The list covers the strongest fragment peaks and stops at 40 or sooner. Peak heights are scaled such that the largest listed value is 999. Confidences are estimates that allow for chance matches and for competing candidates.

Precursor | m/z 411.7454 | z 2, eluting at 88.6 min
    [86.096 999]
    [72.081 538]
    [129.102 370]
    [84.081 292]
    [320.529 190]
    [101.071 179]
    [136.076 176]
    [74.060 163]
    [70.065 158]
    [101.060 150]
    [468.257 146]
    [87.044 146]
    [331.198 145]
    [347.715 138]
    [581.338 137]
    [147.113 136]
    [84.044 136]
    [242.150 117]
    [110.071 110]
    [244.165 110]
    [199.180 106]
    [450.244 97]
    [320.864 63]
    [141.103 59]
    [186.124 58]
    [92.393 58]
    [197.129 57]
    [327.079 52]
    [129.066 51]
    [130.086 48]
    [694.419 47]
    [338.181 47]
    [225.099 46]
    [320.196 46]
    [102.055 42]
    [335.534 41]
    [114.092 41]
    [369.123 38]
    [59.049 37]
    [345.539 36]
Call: GAIIHSPK (confidence 0.99)
PTMs: none
Molecular formula: C37H63N11O10
Monoisotopic mass: 821.4759 Da
Share of listed intensity explained: 60%
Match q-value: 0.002
Peaks accounted for:
    [86.096 999] [imm. L/I]
    [72.081 538] [unassigned]
    [129.102 370] [y1-H2O]
    [84.081 292] [imm. K-NH3]
    [320.529 190] [unassigned]
    [101.071 179] [a2]
    [136.076 176] [unassigned]
    [74.060 163] [unassigned]
    [70.065 158] [imm. P]
    [101.060 150] [unassigned]
    [468.257 146] [y4]
    [87.044 146] [unassigned]
    [331.198 145] [y3]
    [347.715 138] [y6^2]
    [581.338 137] [y5]
    [147.113 136] [y1]
    [84.044 136] [unassigned]
    [242.150 117] [b3]
    [110.071 110] [imm. H]
    [244.165 110] [y2]
    [199.180 106] [unassigned]
    [450.244 97] [y4-H2O]
    [320.864 63] [unassigned]
    [141.103 59] [unassigned]
    [186.124 58] [unassigned]
    [92.393 58] [unassigned]
    [197.129 57] [unassigned]
    [327.079 52] [unassigned]
    [129.066 51] [b2]
    [130.086 48] [y1-NH3]
    [694.419 47] [y6]
    [338.181 47] [int(IHS)]
    [225.099 46] [int(HS)]
    [320.196 46] [unassigned]
    [102.055 42] [unassigned]
    [335.534 41] [unassigned]
    [114.092 41] [unassigned]
    [369.123 38] [unassigned]
    [59.049 37] [unassigned]
    [345.539 36] [unassigned]

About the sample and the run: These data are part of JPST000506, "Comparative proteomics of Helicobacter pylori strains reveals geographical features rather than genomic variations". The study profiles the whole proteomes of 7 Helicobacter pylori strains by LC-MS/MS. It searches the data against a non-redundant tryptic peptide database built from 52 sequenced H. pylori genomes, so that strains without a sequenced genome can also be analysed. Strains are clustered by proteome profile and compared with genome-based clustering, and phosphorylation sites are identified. Sample details: organism: Helicobacter pylori. Proteins were digested with trypsin.